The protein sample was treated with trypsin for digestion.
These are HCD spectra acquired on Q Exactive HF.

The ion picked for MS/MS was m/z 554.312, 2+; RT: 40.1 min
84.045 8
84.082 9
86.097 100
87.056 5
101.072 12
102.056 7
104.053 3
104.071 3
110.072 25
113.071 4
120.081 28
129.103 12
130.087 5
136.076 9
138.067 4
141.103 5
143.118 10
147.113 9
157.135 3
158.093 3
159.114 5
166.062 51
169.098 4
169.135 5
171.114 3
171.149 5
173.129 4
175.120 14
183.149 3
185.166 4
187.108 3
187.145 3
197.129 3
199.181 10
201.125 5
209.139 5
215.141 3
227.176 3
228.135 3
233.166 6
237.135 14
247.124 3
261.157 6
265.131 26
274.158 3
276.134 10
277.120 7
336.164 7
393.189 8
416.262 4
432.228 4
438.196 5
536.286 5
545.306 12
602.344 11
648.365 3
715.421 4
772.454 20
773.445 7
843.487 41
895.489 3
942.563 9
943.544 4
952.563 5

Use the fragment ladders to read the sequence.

The neutral mass is 1106.609 Da for the 2+ precursor at m/z 554.312.

Series: y; read from: C-terminus; start: water plus a proton (19.018):
y1 175.120: +156.102 = R
y 416.262: +241.142 = a gap that fits L/I + Q (order open)
y 602.344: +186.082 = W
y 715.421: +113.077 = L/I
y 772.454: +57.033 = G
y 843.487: +71.033 = A
y 942.563: +99.076 = V
Between the last y ion and the whole peptide (MH+): 165.05 = H with the terminal +27.99

The b-ion series, read from the N-terminus, with a start of 1.007 (one proton):
b1 166.062: +165.055 = H with the terminal +27.99
b2 265.131: +99.069 = V
b3 336.164: +71.033 = A
b4 393.189: +57.025 = G

What the steps support is [Formyl]-HVAGLW{241.142}R; they leave the rest open. L is written for L/I.

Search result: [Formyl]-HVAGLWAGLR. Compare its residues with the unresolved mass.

241.142 = AGL (calculated 241.143)
Calculated mass 1106.599 Da; observed 1106.609 Da.

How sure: 0.90
Peaks accounted for: [(175.12, "y1 +R"), (416.26, "y4 +AGL"), (602.34, "y5 +W"), (715.42, "y6 +L"), (772.45, "y7 +G"), (843.49, "y8 +A"), (942.56, "y9 +V"), (166.06, "b1 +[Formyl]-H"), (265.13, "b2 +V"), (336.16, "b3 +A"), (393.19, "b4 +G"), (158.09, "y1-NH3"), (247.12, "b2-H2O"), (138.07, "a1"), (237.14, "a2"), (545.31, "precursor-H2O²⁺"), (143.12, "internal-VA-CO"), (171.11, "internal-VA"), (228.14, "internal-VAG"), (86.10, "L/I immonium"), (110.07, "H immonium")]